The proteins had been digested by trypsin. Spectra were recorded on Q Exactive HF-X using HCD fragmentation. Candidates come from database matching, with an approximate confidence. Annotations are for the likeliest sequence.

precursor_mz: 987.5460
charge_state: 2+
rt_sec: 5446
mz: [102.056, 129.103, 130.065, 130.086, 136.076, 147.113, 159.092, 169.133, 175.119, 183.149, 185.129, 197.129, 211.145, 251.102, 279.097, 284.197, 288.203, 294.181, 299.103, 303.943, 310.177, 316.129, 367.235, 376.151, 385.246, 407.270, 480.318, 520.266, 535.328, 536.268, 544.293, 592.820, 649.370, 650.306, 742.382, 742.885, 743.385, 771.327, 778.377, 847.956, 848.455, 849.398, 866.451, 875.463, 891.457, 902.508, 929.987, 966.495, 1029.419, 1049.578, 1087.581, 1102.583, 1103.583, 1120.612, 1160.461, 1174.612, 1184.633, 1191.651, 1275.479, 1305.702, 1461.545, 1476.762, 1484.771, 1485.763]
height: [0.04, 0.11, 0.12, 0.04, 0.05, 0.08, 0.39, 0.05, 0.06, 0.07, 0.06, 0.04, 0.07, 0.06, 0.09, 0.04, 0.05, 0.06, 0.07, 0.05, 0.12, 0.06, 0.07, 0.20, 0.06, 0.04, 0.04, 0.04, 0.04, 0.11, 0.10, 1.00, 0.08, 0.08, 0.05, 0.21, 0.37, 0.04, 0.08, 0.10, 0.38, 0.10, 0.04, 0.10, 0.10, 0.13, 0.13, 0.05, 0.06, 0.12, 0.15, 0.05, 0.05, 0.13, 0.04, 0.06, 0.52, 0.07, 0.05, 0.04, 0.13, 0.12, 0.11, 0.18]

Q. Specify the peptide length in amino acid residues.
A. The peptide is 19 residues long.

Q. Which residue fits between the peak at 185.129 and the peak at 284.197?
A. Between the peaks lies a gap of 99.068, matching valine (V), for which the residue mass is 99.068.

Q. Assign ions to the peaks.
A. 175.12 (y1), 288.20 (y2), 902.51 (y8), 1049.58 (y9), 1120.61 (y10), 1191.65 (y11), 1305.70 (y12), 1476.76 (y14), 185.13 (b2), 284.20 (b3), 385.25 (b4), 1103.58 (y10-NH3), 367.24 (b4-H2O), 480.32 (b5-H2O)

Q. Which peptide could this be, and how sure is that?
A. {"ALVTLGNNAAFSTNQAIIR": 0.99}
Probable co-eluting peptide: KPEDWDEEMDGEWEPPVIQNPEYK (3+), giving 147.11 (y1), 310.18 (y2), 771.33 (b6), 778.38 (y6), 891.46 (y7), 1029.42 (b8), 1087.58 (y9), 1160.46 (b9), 1184.63 (y10), 1275.48 (b10), 1461.55 (b12)